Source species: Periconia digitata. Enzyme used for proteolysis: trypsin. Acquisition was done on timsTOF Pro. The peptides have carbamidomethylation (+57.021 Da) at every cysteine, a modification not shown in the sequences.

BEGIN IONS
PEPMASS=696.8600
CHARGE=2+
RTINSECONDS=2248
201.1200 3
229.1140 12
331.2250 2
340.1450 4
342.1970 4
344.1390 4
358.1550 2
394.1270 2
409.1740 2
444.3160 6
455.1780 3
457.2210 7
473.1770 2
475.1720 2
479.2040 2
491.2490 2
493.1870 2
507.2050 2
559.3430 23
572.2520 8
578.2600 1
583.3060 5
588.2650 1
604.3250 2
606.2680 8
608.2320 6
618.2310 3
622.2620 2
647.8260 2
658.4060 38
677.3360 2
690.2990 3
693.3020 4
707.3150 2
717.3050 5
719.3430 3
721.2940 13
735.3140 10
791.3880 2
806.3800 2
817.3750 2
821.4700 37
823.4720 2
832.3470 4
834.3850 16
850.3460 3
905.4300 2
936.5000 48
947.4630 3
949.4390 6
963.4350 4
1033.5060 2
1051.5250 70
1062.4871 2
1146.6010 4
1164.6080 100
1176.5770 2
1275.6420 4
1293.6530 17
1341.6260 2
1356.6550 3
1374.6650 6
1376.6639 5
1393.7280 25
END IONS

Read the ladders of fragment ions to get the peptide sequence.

Neutral precursor mass: 1391.705 Da, from m/z 696.8600 at charge 2+.

From the C-terminus, the y series, with water plus one proton (19.018) as its origin:
y ion 331.2250: +312.2072 = a mass that would fit R + R
y ion 444.3160: +113.0910 = L/I
y ion 559.3430: +115.0270 = D
y ion 658.4060: +99.0630 = V
y ion 821.4700: +163.0640 = Y
y ion 936.5000: +115.0300 = D
y ion 1051.5250: +115.0250 = D
y ion 1164.6080: +113.0830 = L/I
y ion 1293.6530: +129.0450 = E
Interval from the last y ion to the full peptide (MH+): 99.06 = V

b-ion ladder, read starting at the N-terminus, from a single proton (1.007):
b2 229.1140: +228.1067 = perhaps D + L/I, or E + V, or M + P (order unknown)
b3 342.1970: +113.0830 = L/I
b4 457.2210: +115.0240 = D
b5 572.2520: +115.0310 = D
b6 735.3140: +163.0620 = Y
b7 834.3850: +99.0710 = V
b9 1062.4871: +228.1021 = perhaps D + L/I, or E + V, or M + P, or N + N (order unknown)
MH+ minus water minus the last b ion: 312.22 = a mass that would fit R + R

Together the steps give VELDDYVDL<gap 312.2072>, with each open stretch written as its mass. L is written for L/I.

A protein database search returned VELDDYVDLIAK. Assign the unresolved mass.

The gap of 312.2072 is IAK, calculated 312.216.
The peptide's calculated mass is 1391.718 Da.

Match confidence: secure, 99%
Fragment annotation: y3 = 331.23; y4 = 444.32; y5 = 559.34; y6 = 658.41; y7 = 821.47; y8 = 936.50; y9 = 1051.53; y10 = 1164.61; y11 = 1293.65; b2 = 229.11; b3 = 342.20; b4 = 457.22; b5 = 572.25; b6 = 735.31; b7 = 834.39; b9 = 1062.49; y9-H2O = 1033.51; y10-H2O = 1146.60; y11-H2O = 1275.64; b6-H2O = 717.31; a2 = 201.12; a6 = 707.32; int(YVDL) = 491.25; int(DDYV) = 493.19; int(LDDY) = 507.21